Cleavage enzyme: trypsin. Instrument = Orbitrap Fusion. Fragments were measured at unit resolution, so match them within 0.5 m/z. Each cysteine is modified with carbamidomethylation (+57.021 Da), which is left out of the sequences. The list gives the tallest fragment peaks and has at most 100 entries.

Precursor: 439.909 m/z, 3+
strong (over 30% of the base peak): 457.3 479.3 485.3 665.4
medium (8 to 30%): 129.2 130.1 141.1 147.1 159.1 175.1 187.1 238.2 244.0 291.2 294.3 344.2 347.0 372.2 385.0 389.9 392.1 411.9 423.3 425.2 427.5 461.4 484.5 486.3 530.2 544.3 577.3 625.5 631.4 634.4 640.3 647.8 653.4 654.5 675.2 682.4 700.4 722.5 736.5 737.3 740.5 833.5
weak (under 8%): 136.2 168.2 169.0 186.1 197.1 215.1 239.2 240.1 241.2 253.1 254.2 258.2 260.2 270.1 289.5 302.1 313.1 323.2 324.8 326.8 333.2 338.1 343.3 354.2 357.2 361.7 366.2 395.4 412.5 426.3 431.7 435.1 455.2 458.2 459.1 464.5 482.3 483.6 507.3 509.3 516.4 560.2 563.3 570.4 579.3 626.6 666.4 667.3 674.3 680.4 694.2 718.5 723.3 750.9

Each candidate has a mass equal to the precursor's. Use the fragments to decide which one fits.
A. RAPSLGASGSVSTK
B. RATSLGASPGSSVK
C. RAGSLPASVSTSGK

RAGSLPASVSTSGK, option C. Count the b and y ions that match: 12 for A, 6 for B and 15 for C.

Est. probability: 0.99
Peaks accounted for: 129.2 (a1 or y1-H2O) | 147.1 (y1) | 291.2 (y3) | 333.2 (y7^2) | 344.2 (a4) | 372.2 (b4) | 457.3 (a5) | 479.3 (y5) | 485.3 (b5) | 486.3 (b5+i) | 577.3 (b13-H2O^2) | 653.4 (b7) | 665.4 (y7) | 666.4 (y7+i) | 736.5 (y8) | 737.3 (y8+i) | 740.5 (b8) | 833.5 (y9)